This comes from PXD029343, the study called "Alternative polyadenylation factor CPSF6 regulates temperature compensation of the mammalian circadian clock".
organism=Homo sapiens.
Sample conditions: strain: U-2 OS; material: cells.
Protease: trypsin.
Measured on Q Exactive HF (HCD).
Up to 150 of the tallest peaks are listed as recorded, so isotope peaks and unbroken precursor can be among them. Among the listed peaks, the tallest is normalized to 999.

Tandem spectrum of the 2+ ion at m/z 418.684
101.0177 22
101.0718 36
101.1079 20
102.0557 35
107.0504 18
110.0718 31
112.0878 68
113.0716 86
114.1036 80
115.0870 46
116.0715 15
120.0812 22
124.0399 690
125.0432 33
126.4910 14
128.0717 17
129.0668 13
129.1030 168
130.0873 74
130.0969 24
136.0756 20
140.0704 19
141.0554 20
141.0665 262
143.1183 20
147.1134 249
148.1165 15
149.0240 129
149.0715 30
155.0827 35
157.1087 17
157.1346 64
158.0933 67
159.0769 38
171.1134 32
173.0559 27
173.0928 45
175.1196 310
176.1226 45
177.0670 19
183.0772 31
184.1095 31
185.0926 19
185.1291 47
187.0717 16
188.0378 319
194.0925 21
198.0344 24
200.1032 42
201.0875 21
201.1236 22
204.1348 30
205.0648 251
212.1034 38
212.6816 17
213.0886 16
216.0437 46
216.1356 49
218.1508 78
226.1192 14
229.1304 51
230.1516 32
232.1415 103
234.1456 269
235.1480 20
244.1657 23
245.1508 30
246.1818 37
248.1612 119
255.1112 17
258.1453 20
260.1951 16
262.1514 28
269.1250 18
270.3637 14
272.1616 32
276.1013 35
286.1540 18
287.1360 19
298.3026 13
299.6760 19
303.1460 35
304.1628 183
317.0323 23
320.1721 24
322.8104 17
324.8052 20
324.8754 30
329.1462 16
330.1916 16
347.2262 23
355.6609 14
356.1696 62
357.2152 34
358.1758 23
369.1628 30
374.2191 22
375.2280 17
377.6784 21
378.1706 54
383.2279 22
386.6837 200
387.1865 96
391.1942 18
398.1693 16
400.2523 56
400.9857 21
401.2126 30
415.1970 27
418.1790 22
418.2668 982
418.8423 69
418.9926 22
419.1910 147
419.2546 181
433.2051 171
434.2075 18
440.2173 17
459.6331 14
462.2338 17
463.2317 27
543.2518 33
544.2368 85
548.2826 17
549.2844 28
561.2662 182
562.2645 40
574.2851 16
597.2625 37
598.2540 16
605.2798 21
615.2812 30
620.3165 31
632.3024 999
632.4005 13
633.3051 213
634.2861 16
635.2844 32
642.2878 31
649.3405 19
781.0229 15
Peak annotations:
101.0718	immonium Q
102.0557	immonium E
112.0878	immonium R-17
141.0665	b2-64
157.1087	y1-18
158.0933	y1-17
175.1196	y1
176.1226	y1 isotope
205.0648	b2
212.1034	b3-64
276.1013	b3
286.1540	y2-18
287.1360	y2-17
304.1628	y2
329.1462	int AQE
386.6837	prec-64^2+
387.1865	prec-64^2+ isotope
415.1970	y3-18
433.2051	y3
434.2075	y3 isotope
543.2518	y4-18
544.2368	y4-17
561.2662	y4
562.2645	y4 isotope
615.2812	y5-17
632.3024	y5
633.3051	y5 isotope
Suggested sequence: GM[Oxidation]AQEER [secure]
Calculated monoisotopic mass: 835.3494 Da; Organism: Homo sapiens; Observed mass: 835.353 Da